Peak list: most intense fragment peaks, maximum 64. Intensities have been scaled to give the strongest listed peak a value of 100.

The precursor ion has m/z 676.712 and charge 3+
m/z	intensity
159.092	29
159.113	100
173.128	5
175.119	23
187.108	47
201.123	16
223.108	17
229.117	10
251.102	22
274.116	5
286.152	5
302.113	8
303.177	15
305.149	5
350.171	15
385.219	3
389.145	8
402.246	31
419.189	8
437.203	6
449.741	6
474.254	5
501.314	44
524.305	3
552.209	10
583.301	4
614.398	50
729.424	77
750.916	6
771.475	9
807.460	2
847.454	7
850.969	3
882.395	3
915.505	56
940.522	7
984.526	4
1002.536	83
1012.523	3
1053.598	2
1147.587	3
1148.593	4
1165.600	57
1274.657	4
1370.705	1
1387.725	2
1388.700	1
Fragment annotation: 175.12 = y1; 201.12 = a2; 229.12 = b2; 750.92 = y12++; 984.53 = b9; 1274.66 = y10; 850.97 = y14++; 807.46 = y13++; 1387.73 = y11; 1370.71 = y11-NH3
Matches: {"EVVSLLLDDEELEKKLR": "90%"}
Modifications: none; Calculated monoisotopic mass: 2027.1150 Da; Share of listed intensity explained: 9%; Cleavages seen: 8 of 16; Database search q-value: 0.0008; Protein: Chromatin-remodeling ATPase INO80 (Ino80, Q6ZPV2); Position in protein: 1266-1282; Precursor neutral mass: 2027.114 Da; Order not fixed by the main ion series: E1-V2, E10-L16
Probably mixed in: SVYSWDIVVQR, 2+, precursor 676.35. Ions: 187.11 = b2; 303.18 = y2; 350.17 = b3; 402.25 = y3; 437.20 = b4; 501.31 = y4; 614.40 = y5; 729.42 = y6; 915.51 = y7; 1002.54 = y8; 1165.60 = y9

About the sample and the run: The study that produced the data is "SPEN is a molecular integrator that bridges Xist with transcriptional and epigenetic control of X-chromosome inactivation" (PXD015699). This sample is of Mus musculus origin. Conditions of this sample: material: nuclear extract; extract: GFP-trap immunoprecipitate. The peptides come from proteins digested with trypsin. The measurements used Q Exactive HF-X as the mass spectrometer and HCD for fragmentation.